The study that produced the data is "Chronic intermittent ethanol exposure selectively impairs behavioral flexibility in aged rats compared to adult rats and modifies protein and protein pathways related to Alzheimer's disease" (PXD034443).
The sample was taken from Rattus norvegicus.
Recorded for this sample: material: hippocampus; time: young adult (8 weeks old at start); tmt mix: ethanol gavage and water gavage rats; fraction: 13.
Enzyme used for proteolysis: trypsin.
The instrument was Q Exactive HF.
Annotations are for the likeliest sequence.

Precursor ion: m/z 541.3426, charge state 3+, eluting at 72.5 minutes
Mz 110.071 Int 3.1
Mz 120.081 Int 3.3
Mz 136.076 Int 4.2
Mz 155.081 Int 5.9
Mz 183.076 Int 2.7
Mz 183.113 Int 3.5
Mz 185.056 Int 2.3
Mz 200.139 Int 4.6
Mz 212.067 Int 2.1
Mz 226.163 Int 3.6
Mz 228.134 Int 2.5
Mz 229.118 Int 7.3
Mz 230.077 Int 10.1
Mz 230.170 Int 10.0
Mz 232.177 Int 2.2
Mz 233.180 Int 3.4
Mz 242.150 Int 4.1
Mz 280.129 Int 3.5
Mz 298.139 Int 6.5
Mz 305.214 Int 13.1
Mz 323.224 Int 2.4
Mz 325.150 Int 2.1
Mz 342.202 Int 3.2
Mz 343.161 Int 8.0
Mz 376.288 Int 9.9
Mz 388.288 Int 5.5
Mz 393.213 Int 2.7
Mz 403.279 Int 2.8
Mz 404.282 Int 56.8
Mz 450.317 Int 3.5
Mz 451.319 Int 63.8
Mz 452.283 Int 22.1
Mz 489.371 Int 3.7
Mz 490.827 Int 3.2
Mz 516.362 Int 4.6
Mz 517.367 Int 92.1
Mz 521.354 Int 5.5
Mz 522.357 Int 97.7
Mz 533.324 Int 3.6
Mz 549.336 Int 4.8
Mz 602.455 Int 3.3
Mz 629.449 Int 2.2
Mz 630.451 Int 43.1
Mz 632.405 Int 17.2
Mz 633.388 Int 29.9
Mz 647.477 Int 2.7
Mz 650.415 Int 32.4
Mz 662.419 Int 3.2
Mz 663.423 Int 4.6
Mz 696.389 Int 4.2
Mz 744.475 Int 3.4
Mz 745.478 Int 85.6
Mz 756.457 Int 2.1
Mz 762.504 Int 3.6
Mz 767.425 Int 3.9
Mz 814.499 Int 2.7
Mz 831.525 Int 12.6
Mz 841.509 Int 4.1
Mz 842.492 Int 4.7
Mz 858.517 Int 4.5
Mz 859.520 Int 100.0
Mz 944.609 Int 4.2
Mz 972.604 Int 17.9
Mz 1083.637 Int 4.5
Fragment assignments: y1 +K[+304.2071] at 451.319, y1 2+ at 226.163, y2 +A at 522.357, y3 +Q at 650.415, b1 +[+304.2071]-V at 404.282, b2 +I at 517.367, b3 +L at 630.451, b4 +D at 745.478, b5 +N at 859.520, b6 +L at 972.604, y3-H2O at 632.405, y3-NH3 at 633.388, b5-H2O at 841.509, b5-NH3 at 842.492, b7-NH3 at 1083.637, a1 at 376.288, a2 at 489.371, a3 at 602.455, a5 at 831.525, a6 at 944.609, internal NL-CO at 200.139, internal NL at 228.134, internal LD at 229.118, internal DN at 230.077, internal LQ at 242.150, internal ILD at 342.202, internal LDN at 343.161, tag ion at 305.214
Ranking:
  [+304.2071]-VILDNLQAK[+304.2071] (0.99)
Mods: a TMTpro tag on the N-terminus and a TMTpro tag on K9; Elemental formula: C61[13C]14H130N14[15N]4O20; Theoretical neutral mass: 1621.0060 Da; Matched intensity: 83%; Protein: von Willebrand factor A domain-containing protein 8 (Vwa8, A0A0G2K3W1); Location: 1656-1664; Protein's organism: Rattus norvegicus